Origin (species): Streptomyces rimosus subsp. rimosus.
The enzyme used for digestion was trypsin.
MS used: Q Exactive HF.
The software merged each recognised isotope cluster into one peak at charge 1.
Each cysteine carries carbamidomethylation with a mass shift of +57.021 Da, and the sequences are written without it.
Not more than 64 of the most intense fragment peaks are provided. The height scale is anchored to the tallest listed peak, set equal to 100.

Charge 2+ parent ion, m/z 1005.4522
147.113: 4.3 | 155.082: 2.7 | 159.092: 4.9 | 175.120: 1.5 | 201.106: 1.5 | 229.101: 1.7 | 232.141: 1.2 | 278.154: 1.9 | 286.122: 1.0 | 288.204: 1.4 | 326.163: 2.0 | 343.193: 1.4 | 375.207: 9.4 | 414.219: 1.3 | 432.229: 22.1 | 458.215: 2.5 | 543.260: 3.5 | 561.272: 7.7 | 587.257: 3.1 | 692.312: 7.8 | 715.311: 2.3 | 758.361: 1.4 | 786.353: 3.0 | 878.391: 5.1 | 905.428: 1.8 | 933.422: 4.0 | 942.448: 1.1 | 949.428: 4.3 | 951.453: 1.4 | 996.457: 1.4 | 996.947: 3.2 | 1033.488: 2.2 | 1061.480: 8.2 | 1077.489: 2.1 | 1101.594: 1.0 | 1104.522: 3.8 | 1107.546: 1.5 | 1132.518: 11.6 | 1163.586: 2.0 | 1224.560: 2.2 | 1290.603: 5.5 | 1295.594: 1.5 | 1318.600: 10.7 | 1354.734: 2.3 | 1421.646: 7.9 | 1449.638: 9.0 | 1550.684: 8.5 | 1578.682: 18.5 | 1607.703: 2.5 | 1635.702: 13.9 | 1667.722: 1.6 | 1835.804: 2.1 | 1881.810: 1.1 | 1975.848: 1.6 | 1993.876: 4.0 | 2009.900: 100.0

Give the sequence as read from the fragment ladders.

With a charge of 2+, the precursor at m/z 1005.4522 amounts to 2008.890 Da as a neutral molecule.

The y-ion series, read from the C-terminus, with a start of 19.018 (water plus a proton):
y1 147.113: +128.095 = K
y2 278.154: +131.041 = M
y3 375.207: +97.053 = P
y4 432.229: +57.022 = G
y5 561.272: +129.043 = E
y6 692.312: +131.040 = M
y7 878.391: +186.079 = W
y8 949.428: +71.037 = A
y9 1077.489: +128.061 = Q
y10 1224.560: +147.071 = F
y11 1295.594: +71.034 = A
y 1667.722: +372.128 = a gap, left open
Delta mass, final y ion to intact peptide (MH+): 342.18 = possibly R + W

From a start of one proton (1.007), the b ions read from the N-terminal end:
b 458.215: +457.208 = a gap, left open
b 587.257: +129.042 = E
b 715.311: +128.054 = Q
b 786.353: +71.042 = A
b 933.422: +147.069 = F
b 1061.480: +128.058 = Q
b 1132.518: +71.038 = A
b 1318.600: +186.082 = W
b 1449.638: +131.038 = M
b 1578.682: +129.044 = E
b 1635.702: +57.020 = G
Gap between the last b ion and the whole peptide (MH+, less water): 356.18 = a gap, left open

Given the precursor mass, the b ion at 458.215 and the y ion at 1667.722 break bonds that are 115.03 apart: D

From these steps alone: <342.18>DEQAFQAWMEGPMK.

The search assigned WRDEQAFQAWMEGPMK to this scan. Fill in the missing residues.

342.18 = WR (calculated 342.180)
The peptide's calculated mass is 2008.892 Da.

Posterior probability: 99%
What each peak is:
  147.113 y1
  155.082 GP internal
  159.092 immonium W
  201.106 PM-CO internal
  229.101 PM internal
  278.154 y2
  286.122 GPM internal
  326.163 b2-NH3
  375.207 y3
  414.219 y4-H2O
  432.229 y4
  458.215 b3
  543.260 y5-H2O
  561.272 y5
  587.257 b4
  692.312 y6
  715.311 b5
  758.361 a6
  786.353 b6
  878.391 y7
  905.428 a7
  933.422 b7
  949.428 y8
  996.457 parent-H2O++
  996.947 parent-NH3++
  1033.488 a8
  1061.480 b8
  1077.489 y9
  1104.522 a9
  1132.518 b9
  1224.560 y10
  1290.603 a10
  1295.594 y11
  1318.600 b10
  1421.646 a11
  1449.638 b11
  1550.684 a12
  1578.682 b12
  1607.703 a13
  1635.702 b13
  1667.722 y14
  2009.900 parent